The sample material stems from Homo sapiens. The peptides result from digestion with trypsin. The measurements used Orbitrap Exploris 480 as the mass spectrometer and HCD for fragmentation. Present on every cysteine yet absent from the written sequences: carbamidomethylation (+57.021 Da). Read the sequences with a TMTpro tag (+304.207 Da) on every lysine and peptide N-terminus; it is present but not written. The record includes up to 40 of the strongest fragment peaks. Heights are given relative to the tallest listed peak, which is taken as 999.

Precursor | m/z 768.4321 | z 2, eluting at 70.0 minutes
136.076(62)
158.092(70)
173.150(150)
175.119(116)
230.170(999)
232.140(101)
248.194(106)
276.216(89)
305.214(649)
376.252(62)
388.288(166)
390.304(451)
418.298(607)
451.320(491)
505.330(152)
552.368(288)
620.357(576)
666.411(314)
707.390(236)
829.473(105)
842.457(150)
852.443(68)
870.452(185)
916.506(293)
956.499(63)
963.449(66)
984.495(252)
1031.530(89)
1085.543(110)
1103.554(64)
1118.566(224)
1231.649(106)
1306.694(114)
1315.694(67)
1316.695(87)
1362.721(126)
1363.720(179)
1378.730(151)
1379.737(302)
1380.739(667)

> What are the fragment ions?
451.320 is y1, 552.368 is y2, 666.411 is y3, 829.473 is y4, 916.506 is y5, 1031.530 is y6, 1118.566 is y7, 418.298 is b1, 505.330 is b2, 620.357 is b3, 707.390 is b4, 870.452 is b5, 984.495 is b6, 1085.543 is b7, 852.443 is b5-H2O, 390.304 is a1, 842.457 is a5, 956.499 is a6, 136.076 is Y immonium, 305.214 is whole tag

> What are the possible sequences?
1. ISDSYNTK 0.99

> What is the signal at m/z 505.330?
m/z 505.330 corresponds to b2, i.e. the first 2 residues (IS), charge 1+.

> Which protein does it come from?
Isoform 6 of Titin (TTN, Q8WZ42-6), residues 4427 to 4434.

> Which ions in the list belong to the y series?
y1, y2, y3, y4, y5, y6 and y7.